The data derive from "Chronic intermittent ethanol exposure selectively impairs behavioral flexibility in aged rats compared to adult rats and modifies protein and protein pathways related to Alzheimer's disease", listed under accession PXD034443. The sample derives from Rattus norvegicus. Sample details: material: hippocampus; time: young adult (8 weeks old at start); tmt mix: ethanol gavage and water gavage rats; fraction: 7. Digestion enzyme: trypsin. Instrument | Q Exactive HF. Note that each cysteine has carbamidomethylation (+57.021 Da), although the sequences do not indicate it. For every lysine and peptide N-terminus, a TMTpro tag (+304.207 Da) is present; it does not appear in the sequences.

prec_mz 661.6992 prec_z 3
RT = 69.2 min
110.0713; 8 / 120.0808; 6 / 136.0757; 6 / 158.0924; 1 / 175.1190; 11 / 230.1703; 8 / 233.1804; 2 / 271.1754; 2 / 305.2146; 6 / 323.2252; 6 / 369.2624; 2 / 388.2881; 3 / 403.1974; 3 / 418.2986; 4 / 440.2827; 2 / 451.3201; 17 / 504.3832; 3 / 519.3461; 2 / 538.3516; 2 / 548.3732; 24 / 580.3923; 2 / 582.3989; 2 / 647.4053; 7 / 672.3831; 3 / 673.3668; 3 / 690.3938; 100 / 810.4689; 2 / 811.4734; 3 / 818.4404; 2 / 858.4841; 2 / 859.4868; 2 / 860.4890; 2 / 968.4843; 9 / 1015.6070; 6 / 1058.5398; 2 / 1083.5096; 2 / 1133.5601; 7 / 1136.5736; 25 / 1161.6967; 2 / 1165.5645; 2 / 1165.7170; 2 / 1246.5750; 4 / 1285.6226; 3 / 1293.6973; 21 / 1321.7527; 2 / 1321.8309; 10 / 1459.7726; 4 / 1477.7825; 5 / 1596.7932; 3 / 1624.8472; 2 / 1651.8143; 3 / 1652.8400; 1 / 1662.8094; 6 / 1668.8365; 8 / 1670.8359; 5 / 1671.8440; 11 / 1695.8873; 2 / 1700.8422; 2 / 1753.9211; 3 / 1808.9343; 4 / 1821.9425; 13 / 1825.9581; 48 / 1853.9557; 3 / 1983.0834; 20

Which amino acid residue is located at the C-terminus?
Arginine (R).

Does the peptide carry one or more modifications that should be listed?
Modifications to report: none.

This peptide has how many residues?
11 residues long.

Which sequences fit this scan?
KYDYDPSFAIR
ID confidence: very high
Alternatives: nothing close

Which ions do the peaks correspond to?
120.0808 F immonium | 136.0757 Y immonium | 158.0924 y1-17 | 175.1190 y1 | 271.1754 y2-17 | 305.2146 intact tag | 369.2624 b1^2+ | 403.1974 internal-PSFA | 672.3831 y6-18 | 673.3668 y6-17 | 690.3938 y6 | 968.4843 y8 | 1015.6070 b3 | 1083.5096 y9 | 1246.5750 y10 | 1293.6973 b5 | 1459.7726 b7-18 | 1477.7825 b7 | 1624.8472 b8 | 1695.8873 b9 | 1983.0834 precursor

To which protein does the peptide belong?
5'-nucleotidase domain-containing protein 2 (Nt5dc2, Q6Q0N3), residues 142 to 152; number of other genes with the same peptide: 1.

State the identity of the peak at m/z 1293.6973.
m/z 1293.6973 represents b5, namely the first 5 residues (KYDYD), charge 1+.

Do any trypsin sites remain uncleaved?
It contains 1, located after K1.